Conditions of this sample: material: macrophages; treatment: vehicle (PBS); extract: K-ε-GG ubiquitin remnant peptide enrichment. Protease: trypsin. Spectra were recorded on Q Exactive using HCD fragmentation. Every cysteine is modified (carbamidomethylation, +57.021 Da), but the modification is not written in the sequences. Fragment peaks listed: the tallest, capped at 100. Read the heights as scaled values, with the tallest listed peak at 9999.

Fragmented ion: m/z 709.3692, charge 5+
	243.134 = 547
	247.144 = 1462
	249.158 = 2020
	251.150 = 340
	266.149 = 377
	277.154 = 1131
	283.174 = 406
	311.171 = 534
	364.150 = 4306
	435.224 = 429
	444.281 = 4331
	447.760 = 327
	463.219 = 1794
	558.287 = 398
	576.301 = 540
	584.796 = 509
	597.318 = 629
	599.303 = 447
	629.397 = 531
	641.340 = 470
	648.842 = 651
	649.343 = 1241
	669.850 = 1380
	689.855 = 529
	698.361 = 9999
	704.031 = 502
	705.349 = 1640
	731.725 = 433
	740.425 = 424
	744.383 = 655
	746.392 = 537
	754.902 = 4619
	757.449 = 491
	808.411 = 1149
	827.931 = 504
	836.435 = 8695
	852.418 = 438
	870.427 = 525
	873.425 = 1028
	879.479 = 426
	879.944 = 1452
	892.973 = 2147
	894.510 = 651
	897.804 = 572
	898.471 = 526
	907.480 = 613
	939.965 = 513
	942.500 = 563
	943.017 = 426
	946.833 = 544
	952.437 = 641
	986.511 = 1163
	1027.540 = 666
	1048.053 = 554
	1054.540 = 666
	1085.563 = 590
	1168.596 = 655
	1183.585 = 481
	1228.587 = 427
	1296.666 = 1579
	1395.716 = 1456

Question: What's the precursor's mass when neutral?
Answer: Evaluating 5 × (m/z − 1.00728) gives 3541.810 Da.

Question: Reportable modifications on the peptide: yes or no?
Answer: Yes. Reportable: oxidation on M12.

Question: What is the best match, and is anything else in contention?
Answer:
1. TDFVLEFPRPVM(+15.99)PNVIYIGGINCHQGKPLSK: very strong

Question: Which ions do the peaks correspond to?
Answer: 444.281 y4 | 629.397 y6 | 757.449 y7 | 894.510 y8 | 447.760 y8^2 | 1054.540 y9 | 1168.596 y10 | 584.796 y10^2 | 641.340 y11^2 | 669.850 y12^2 | 1395.716 y13 | 698.361 y13^2 | 754.902 y14^2 | 836.435 y15^2 | 892.973 y16^2 | 942.500 y17^2 | 1048.053 y19^2 | 897.804 y24^3 | 946.833 y25^3 | 1027.540 y27^3 | 364.150 b3 | 463.219 b4 | 576.301 b5 | 705.349 b6 | 852.418 b7 | 879.944 b15^2 | 740.425 y7-NH3 | 689.855 y13-NH3^2 | 746.392 y14-NH3^2 | 827.931 y15-NH3^2 | 558.287 b5-H2O | 435.224 a4 | 243.134 internal LE | 247.144 internal FV | 249.158 internal IY-CO | 277.154 internal IY | 283.174 internal GKP | 311.171 internal PNV | 597.318 internal PRPVM(+15.99)

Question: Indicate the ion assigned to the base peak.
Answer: Ion: y13^2. m/z: 698.361. Corresponds to the last 13 residues (GGINCHQGKPLSK), charge 2+.

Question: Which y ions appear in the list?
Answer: y4, y6, y7, y8, y9, y10, y11, y12, y13, y14, y15, y16, y17, y19, y24, y25 and y27.

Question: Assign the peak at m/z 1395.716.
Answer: Peak at m/z 1395.716, assigned y13: the last 13 residues (GGINCHQGKPLSK), charge 1+.

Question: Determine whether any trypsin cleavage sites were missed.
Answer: Zero.